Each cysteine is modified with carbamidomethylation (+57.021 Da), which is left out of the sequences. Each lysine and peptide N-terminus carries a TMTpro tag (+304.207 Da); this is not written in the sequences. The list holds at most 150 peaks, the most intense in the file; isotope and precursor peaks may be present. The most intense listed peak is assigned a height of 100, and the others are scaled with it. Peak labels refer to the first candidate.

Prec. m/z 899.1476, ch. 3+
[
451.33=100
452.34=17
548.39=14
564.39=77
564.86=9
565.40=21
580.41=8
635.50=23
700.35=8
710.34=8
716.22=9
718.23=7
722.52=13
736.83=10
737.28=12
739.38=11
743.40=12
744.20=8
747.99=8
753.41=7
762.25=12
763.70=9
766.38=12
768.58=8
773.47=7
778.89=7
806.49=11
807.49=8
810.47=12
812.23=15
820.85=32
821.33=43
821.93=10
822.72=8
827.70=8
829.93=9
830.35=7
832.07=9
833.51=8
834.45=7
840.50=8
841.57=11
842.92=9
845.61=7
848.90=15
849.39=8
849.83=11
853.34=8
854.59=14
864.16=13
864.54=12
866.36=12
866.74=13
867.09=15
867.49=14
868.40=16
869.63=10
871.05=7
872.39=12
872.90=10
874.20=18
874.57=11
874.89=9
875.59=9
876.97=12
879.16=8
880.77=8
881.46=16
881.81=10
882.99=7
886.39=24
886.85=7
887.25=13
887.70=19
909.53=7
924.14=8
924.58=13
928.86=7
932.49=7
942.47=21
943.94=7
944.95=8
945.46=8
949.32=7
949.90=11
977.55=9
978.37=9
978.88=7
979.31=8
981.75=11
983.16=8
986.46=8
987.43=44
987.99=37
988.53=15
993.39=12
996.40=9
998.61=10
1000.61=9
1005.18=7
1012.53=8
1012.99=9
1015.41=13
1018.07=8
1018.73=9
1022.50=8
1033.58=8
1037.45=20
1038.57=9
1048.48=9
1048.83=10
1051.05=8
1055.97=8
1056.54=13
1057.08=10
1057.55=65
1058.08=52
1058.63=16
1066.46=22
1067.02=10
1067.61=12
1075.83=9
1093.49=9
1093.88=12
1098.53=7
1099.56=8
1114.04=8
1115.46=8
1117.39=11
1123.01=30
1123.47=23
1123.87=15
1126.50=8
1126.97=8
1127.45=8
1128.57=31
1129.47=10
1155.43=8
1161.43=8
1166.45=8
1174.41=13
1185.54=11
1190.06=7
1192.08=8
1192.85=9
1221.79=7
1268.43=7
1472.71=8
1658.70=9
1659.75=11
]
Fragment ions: 451.33 [y1], 564.39 [y2], 635.50 [y3], 722.52 [y4], 924.58 [y6], 868.40 [b5], 1015.41 [b6], 1128.57 [b7], 1472.71 [b10], 736.83 [b10++], 829.93 [b12++], 886.39 [b13++], 943.94 [b14++], 987.43 [b15++], 1066.46 [b17++], 1123.01 [b18++], 820.85 [b12-H2O++], 1057.55 [b17-H2O++], 1114.04 [b18-H2O++], 753.41 [a4], 452.34 [y1 isotope], 1129.47 [b7 isotope]
Proposed peptide: VDDFSFIDQTSVLDSSALK (confidence 0.99)
Elemental formula: C108[13C]14H193N23[15N]4O40; Precursor mass error: -1.5 ppm; Explained intensity: 29%; Backbone bonds with an ion: 11 of 18; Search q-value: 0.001; Measured neutral mass: 2694.421 Da; Residues whose order the peaks leave open: V1-S5, D8-T10, S11-V12

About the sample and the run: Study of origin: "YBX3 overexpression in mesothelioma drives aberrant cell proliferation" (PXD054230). The sample was obtained from Homo sapiens. Experimental condition: material: cultured cells; mixed conditions: mesothelioma patient-derived cell lines 7T, 8T, 13T and healthy primary control cells. Digestion enzyme: trypsin. How were the spectra acquired? On Orbitrap Fusion Lumos, using CID. Fragments were measured at unit resolution, so match them within 0.5 m/z.